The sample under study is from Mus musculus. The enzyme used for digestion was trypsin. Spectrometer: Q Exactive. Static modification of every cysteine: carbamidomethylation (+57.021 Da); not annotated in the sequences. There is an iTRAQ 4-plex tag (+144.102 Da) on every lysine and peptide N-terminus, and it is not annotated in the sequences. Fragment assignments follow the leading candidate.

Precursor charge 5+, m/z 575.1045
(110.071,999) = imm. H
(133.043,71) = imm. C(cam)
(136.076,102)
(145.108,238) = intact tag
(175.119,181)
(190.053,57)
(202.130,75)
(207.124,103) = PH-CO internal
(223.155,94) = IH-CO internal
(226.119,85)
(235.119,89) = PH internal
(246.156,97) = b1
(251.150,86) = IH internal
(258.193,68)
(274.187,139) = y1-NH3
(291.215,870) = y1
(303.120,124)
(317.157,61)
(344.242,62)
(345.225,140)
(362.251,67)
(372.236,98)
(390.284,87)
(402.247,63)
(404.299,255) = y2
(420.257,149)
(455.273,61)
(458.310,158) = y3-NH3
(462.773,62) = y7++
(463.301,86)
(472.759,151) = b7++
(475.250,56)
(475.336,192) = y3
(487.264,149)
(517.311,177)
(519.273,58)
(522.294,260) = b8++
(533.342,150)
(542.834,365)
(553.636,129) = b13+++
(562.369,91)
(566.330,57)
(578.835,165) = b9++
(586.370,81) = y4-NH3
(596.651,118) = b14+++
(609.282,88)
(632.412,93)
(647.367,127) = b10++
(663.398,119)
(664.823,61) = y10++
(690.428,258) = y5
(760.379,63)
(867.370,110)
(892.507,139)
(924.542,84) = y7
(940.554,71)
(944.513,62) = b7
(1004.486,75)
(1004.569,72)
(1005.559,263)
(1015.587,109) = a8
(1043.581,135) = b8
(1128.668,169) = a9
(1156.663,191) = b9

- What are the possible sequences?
  TSNRPLMVIHHLDECPHSQALK [almost certain]

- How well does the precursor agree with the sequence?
  Theoretical m/z = 575.1050, thus error = -0.9 ppm.